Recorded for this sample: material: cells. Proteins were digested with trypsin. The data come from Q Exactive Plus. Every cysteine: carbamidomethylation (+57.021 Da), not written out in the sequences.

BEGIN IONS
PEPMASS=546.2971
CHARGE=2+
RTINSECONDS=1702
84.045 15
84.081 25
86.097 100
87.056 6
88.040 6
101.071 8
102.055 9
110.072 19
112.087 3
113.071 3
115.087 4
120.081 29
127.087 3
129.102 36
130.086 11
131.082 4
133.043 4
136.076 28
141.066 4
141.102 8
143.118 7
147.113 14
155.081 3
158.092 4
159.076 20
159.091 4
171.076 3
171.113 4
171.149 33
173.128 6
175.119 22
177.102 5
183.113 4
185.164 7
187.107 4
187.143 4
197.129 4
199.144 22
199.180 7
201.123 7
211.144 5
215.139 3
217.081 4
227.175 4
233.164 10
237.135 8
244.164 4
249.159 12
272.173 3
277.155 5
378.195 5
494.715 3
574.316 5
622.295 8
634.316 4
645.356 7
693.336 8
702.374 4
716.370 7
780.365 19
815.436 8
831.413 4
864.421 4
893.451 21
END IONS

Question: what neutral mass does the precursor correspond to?
By the relation M = (m/z − 1.00728) × 2, M is 1090.580 Da.

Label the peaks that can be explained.
175.119 is y_1 +R, 622.295 is y_5, 693.336 is y_6 +A, 780.365 is y_7 +S, 893.451 is y_8 +L, 199.144 is b_2 +VV, 158.092 is y_1-17, 171.149 is a_2, 86.097 is imm L/I, 112.087 is imm R-17, 133.043 is imm C(cam)

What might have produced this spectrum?
VVLSASVCTR (99%)